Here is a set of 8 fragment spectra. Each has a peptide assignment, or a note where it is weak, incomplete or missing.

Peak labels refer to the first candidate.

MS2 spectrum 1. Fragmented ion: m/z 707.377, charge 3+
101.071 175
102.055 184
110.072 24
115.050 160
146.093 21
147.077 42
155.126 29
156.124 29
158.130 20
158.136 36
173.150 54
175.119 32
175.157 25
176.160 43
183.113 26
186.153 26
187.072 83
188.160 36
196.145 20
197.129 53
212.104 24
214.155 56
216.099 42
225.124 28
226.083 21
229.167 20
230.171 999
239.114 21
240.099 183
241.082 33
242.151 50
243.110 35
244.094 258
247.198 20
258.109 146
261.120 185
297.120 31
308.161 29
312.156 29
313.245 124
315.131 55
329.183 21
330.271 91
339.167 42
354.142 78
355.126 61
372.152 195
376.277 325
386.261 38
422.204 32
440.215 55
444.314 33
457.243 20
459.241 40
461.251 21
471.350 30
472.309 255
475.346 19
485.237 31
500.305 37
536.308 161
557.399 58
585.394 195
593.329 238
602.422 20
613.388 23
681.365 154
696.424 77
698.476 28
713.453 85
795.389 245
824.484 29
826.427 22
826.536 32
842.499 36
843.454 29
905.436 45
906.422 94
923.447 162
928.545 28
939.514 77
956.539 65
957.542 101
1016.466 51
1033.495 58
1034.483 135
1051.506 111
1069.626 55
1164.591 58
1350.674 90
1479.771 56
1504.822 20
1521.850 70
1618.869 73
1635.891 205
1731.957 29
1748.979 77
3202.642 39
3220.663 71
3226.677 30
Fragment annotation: 376.277 (y1); 536.308 (y2); 593.329 (y3); 795.389 (y5); 923.447 (y6); 1051.506 (y7); 1164.591 (y8); 1521.850 (y9); 1635.891 (y10); 1748.979 (y11); 115.050 (b2); 244.094 (b3); 372.152 (b4); 485.237 (b5); 956.539 (b7); 1069.626 (b8); 905.436 (y6-H2O); 906.422 (y6-NH3); 1033.495 (y7-H2O); 1034.483 (y7-NH3); 1504.822 (y9-NH3); 1618.869 (y10-NH3); 1731.957 (y11-NH3); 226.083 (b3-H2O); 354.142 (b4-H2O); 355.126 (b4-NH3); 939.514 (b7-NH3); 216.099 (a3); 457.243 (a5); 928.545 (a7); 297.120 (internal GEQ-H2O); 315.131 (internal GEQ); 585.394 (internal INK[TMT6plex]); 698.476 (internal INK[TMT6plex]I); 713.453 (internal QINK[TMT6plex]); 101.071 (imm. Q); 102.055 (imm. E); 230.171 (whole tag)
Ranking:
  GGEQINK[TMT6plex]IQQDSGC[Carbamidomethyl]K[TMT6plex] [0.99]

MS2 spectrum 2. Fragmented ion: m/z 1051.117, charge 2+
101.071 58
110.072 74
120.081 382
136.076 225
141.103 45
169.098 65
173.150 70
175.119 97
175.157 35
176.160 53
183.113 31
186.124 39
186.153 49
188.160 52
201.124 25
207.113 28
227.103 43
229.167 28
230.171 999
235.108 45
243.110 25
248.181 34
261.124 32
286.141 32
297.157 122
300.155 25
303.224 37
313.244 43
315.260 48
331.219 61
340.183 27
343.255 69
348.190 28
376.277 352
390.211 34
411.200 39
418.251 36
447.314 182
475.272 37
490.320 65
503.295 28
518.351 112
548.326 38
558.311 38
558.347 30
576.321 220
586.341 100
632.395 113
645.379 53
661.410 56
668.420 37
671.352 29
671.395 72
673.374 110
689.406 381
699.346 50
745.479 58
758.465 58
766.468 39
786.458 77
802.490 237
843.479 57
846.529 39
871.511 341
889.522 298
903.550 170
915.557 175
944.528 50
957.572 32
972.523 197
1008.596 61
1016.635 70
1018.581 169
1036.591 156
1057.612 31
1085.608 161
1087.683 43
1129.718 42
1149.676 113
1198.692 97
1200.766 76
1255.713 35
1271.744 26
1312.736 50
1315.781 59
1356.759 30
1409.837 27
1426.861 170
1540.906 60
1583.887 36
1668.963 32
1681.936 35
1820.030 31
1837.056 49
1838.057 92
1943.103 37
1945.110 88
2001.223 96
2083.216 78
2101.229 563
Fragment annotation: 376.277 (y1); 447.314 (y2); 518.351 (y3); 632.395 (y4); 745.479 (y5); 846.529 (y6); 903.550 (y7); 1016.635 (y8); 1129.718 (y9); 1315.781 (y11); 586.341 (b2); 673.374 (b3); 786.458 (b4); 843.479 (b5); 972.523 (b6); 1085.608 (b7); 1198.692 (b8); 1255.713 (b9); 1356.759 (b10); 1583.887 (b12); 558.347 (a2); 645.379 (a3); 758.465 (a4); 944.528 (a6); 1057.612 (a7); 2101.229 (parent); 300.155 (internal LGE); 101.071 (imm. Q); 230.171 (whole tag)
Ranking:
  [TMT6plex]-K[Succinyl]QSLGELIGTLNAAK[TMT6plex] [0.90]

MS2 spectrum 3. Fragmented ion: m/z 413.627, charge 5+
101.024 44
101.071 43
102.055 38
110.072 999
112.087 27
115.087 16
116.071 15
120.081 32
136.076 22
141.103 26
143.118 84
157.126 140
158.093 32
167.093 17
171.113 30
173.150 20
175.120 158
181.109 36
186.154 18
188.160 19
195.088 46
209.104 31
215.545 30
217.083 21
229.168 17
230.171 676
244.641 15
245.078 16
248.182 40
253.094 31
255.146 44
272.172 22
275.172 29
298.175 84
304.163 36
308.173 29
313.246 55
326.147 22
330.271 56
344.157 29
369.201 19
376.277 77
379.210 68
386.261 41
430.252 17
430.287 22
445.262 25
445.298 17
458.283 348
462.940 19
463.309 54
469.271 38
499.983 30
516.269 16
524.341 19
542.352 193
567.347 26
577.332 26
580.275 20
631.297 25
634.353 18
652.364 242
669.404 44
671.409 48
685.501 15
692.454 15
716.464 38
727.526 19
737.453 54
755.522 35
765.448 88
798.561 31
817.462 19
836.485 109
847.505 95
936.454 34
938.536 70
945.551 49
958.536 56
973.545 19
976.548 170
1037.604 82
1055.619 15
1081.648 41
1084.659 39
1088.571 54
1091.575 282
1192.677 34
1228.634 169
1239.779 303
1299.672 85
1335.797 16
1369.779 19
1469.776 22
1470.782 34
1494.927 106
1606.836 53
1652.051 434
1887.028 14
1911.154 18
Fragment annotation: 175.120 (y1); 272.172 (y2); 716.464 (y4); 847.505 (y5); 976.548 (y6); 1091.575 (y7); 1228.634 (y8); 1299.672 (y9); 1469.776 (y11); 1606.836 (y12); 458.283 (b1); 298.175 (b2^2); 652.364 (b3); 765.448 (b4); 836.485 (b5); 973.545 (b6); 1088.571 (b7); 158.093 (y1-NH3); 255.146 (y2-NH3); 958.536 (y6-H2O); 577.332 (b2-H2O); 634.353 (b3-H2O); 430.287 (a1); 567.347 (a2); 737.453 (a4); 945.551 (a6); 143.118 (internal GL-CO); 167.093 (internal HG-CO); 171.113 (internal GL); 181.109 (internal AH-CO); 195.088 (internal HG); 209.104 (internal AH); 217.083 (internal DE-CO); 245.078 (internal DE); 253.094 (internal HD); 308.173 (internal HGL); 379.210 (internal HGLA); 445.298 (internal K[TMT6plex]S); 524.341 (internal K[TMT6plex]SP-H2O); 542.352 (internal K[TMT6plex]SP); 102.055 (imm. E); 110.072 (imm. H); 112.087 (imm. R-NH3); 230.171 (whole tag); 1470.782 (y11 M+1)
Ranking:
  [TMT6plex]-K[Succinyl]HGLAHDEMK[TMT6plex]SPR [0.90]

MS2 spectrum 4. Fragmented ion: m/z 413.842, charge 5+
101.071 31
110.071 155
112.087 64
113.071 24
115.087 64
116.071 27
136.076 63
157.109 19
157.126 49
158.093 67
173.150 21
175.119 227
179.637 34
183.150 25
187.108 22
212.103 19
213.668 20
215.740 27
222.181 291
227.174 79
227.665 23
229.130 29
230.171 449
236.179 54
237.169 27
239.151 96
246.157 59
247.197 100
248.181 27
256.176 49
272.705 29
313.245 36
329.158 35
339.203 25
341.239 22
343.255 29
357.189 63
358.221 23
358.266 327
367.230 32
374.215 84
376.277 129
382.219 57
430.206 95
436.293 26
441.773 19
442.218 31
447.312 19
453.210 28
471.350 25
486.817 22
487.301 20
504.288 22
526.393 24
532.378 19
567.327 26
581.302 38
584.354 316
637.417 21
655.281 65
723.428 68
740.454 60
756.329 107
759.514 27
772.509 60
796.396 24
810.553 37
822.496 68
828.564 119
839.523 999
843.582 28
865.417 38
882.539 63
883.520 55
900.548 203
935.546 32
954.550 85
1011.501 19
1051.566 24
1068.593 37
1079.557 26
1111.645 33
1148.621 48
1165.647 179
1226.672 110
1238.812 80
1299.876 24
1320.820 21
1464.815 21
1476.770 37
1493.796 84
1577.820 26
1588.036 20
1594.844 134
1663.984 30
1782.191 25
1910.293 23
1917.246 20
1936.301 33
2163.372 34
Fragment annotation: 175.119 (y1); 246.157 (y2); 374.215 (y3); 487.301 (y4); 584.354 (y5); 740.454 (y6); 839.523 (y7); 954.550 (y8); 1068.593 (y9); 1165.647 (y10); 1493.796 (y13); 1594.844 (y14); 358.266 (b1); 179.637 (b1^2); 471.350 (b2); 236.179 (b2^2); 900.548 (b6); 1111.645 (b8); 1226.672 (b9); 157.109 (y1-H2O); 158.093 (y1-NH3); 229.130 (y2-NH3); 357.189 (y3-NH3); 567.327 (y5-NH3); 723.428 (y6-NH3); 822.496 (y7-NH3); 1051.566 (y9-NH3); 1148.621 (y10-NH3); 1476.770 (y13-NH3); 1577.820 (y14-NH3); 227.174 (b2-H2O^2); 227.665 (b2-NH3^2); 882.539 (b6-H2O); 883.520 (b6-NH3); 441.773 (b6-H2O^2); 1464.815 (b11-NH3); 212.103 (internal PN); 256.176 (internal VR); 329.158 (internal GRD); 339.203 (internal PIQ); 430.206 (internal TGRD); 101.071 (imm. Q); 112.087 (imm. R-NH3); 230.171 (whole tag)
Ranking:
  [TMT6plex]-KLTGRDPNDVRPIQAR [0.99]

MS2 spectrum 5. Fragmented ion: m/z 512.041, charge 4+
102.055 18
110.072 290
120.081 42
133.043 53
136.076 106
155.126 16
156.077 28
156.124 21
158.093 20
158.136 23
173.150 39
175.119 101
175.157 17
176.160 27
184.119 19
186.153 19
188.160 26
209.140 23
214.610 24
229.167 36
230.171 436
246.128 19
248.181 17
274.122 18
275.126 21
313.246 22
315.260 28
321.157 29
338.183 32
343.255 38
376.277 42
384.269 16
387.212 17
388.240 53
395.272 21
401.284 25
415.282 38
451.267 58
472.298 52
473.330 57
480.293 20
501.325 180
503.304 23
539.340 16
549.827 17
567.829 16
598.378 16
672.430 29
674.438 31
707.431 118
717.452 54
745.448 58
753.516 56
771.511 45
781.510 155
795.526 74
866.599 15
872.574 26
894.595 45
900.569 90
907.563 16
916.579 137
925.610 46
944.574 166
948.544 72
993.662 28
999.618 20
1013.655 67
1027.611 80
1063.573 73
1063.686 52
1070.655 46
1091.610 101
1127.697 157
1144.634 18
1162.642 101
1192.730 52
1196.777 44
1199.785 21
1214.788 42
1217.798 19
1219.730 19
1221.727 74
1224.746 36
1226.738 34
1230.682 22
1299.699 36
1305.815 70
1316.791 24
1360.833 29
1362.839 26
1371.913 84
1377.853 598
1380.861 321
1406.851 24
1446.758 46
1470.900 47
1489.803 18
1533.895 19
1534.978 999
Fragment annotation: 175.119 (y1); 948.544 (y7); 1063.573 (y8); 1162.642 (y9); 1299.699 (y10); 1446.758 (y11); 388.240 (b2); 501.325 (b3); 598.378 (b4); 745.448 (b5); 158.093 (y1-NH3); 1144.634 (y9-H2O); 473.330 (a3); 717.452 (a5); 110.072 (imm. H); 120.081 (imm. F); 230.171 (whole tag)
Ranking:
  [TMT6plex]-TGLPFHVDNSASGK[TMT6plex]R as its M+1 isotope [0.85]

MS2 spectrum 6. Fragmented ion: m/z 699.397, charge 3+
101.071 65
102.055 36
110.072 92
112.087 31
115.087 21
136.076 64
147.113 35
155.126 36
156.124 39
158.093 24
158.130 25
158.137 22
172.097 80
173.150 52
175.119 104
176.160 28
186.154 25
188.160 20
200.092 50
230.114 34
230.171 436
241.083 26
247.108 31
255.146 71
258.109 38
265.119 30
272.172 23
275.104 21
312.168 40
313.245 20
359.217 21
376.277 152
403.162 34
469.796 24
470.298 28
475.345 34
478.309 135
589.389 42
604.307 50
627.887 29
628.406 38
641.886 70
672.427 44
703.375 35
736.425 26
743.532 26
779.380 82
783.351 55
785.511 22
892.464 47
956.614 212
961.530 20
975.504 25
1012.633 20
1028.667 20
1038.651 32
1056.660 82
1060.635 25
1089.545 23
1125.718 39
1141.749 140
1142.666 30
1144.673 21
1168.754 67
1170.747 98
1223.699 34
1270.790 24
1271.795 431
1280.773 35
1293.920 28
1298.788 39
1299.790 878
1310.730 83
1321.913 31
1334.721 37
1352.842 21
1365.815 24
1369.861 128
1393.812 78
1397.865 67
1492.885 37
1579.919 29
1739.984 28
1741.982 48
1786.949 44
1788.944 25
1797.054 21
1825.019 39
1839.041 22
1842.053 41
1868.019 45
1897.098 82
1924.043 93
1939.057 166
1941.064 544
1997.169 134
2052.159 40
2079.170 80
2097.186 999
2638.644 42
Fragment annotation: 175.119 (y1); 272.172 (y2); 604.307 (y6); 703.375 (y7); 1060.635 (y8); 1223.699 (y9); 1310.730 (y10); 1393.812 (b7); 1492.885 (b8); 1579.919 (b9); 1825.019 (b12); 961.530 (b13^2); 158.093 (y1-NH3); 255.146 (y2-NH3); 312.168 (y3-NH3); 1365.815 (a7); 101.071 (imm. Q); 112.087 (imm. R-NH3); 136.076 (imm. Y); 230.171 (whole tag)
Ranking:
  [TMT6plex]-VTQK[Succinyl]SYK[TMT6plex]VSTSGPR [0.35]

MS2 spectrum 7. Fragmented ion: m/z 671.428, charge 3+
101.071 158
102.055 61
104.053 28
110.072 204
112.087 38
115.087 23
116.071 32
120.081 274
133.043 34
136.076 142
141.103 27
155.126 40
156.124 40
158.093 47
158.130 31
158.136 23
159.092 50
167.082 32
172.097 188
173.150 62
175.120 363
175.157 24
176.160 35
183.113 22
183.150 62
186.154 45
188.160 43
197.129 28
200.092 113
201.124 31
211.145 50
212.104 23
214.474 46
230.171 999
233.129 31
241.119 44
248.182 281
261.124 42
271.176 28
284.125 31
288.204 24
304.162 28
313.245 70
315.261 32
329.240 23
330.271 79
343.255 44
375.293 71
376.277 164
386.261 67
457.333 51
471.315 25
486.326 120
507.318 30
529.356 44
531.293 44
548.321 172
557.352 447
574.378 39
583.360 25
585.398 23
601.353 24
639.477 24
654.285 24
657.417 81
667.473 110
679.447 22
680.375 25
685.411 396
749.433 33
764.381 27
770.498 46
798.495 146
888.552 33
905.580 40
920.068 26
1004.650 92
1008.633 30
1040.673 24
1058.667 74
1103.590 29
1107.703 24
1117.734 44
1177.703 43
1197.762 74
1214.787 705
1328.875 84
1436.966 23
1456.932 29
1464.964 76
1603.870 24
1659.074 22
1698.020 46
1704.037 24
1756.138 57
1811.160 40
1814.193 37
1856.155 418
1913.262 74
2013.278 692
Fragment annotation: 175.120 (y1); 288.204 (y2); 548.321 (y4); 905.580 (y5); 1004.650 (y6); 1117.734 (y7); 1214.787 (y8); 329.240 (b1); 557.352 (b2); 685.411 (b3); 798.495 (b4); 1008.633 (b6); 1107.703 (b7); 1464.964 (b8); 158.093 (y1-NH3); 271.176 (y2-NH3); 531.293 (y4-NH3); 888.552 (y5-NH3); 1197.762 (y8-NH3); 529.356 (a2); 657.417 (a3); 770.498 (a4); 1436.966 (a8); 667.473 (internal PLVK[TMT6plex]); 101.071 (imm. Q); 112.087 (imm. R-NH3); 136.076 (imm. Y); 230.171 (whole tag)
Ranking:
  [TMT6plex]-VK[Succinyl]QLPLVK[TMT6plex]PYLR [0.90]

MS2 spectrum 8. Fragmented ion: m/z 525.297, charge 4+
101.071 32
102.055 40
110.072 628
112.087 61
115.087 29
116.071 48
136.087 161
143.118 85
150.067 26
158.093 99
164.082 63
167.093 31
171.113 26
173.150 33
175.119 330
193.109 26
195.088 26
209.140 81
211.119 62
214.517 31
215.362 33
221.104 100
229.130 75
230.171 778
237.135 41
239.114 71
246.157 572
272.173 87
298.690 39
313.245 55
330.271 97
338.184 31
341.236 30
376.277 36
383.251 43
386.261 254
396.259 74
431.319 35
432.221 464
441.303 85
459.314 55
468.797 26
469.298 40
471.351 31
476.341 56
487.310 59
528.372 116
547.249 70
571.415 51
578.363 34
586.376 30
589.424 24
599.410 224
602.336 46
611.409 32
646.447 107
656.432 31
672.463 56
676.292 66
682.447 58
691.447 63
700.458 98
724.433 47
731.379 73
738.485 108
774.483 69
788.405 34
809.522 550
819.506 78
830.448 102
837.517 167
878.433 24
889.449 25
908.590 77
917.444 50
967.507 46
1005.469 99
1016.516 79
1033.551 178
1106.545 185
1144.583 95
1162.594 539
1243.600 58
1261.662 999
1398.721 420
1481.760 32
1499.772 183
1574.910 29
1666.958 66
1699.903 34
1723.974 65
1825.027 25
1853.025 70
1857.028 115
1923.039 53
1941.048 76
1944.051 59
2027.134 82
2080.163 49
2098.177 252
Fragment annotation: 175.119 (y1); 246.157 (y2); 432.221 (y4); 547.249 (y5); 676.292 (y6); 1033.551 (y7); 1162.594 (y8); 1261.662 (y9); 1398.721 (y10); 1499.772 (y11); 1857.028 (y12); 2027.134 (y14); 599.410 (b4); 700.458 (b5); 837.517 (b6); 468.797 (b7^2); 1666.958 (b11); 1723.974 (b12); 1853.025 (b13); 158.093 (y1-NH3); 229.130 (y2-NH3); 1016.516 (y7-NH3); 1144.583 (y8-H2O); 1481.760 (y11-H2O); 682.447 (b5-H2O); 819.506 (b6-H2O); 101.071 (a2); 571.415 (a4); 672.463 (a5); 809.522 (a6); 1825.027 (a13); 2098.177 (parent); 143.118 (internal GI-CO); 171.113 (internal GI); 209.140 (internal HV-CO); 211.119 (internal TH-CO); 221.104 (internal TH-H2O); 237.135 (internal HV); 239.114 (internal TH); 338.184 (internal THV); 431.319 (internal K[TMT6plex]T-CO); 441.303 (internal K[TMT6plex]T-H2O); 459.314 (internal K[TMT6plex]T); 469.298 (internal EK[TMT6plex]-H2O); 471.351 (internal IK[TMT6plex]); 487.310 (internal EK[TMT6plex]); 528.372 (internal GIK[TMT6plex]); 586.376 (internal VEK[TMT6plex]); 602.336 (internal K[TMT6plex]ED); 731.379 (internal EK[TMT6plex]ED); 102.055 (imm. E); 110.072 (imm. H); 112.087 (imm. R-NH3); 230.171 (whole tag)
Ranking:
  AGIK[TMT6plex]THVEK[TMT6plex]EDGEAR [0.99]

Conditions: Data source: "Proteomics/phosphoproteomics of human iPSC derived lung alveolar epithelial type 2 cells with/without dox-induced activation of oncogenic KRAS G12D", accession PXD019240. Sample: Homo sapiens. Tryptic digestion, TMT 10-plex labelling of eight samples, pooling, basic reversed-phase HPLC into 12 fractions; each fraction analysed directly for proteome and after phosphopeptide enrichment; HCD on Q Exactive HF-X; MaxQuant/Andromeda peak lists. Digestion of the proteins employed trypsin. Analysis was carried out on Q Exactive HF-X. Fragment m/z values are singly charged equivalents where a charge could be assigned, and as recorded otherwise.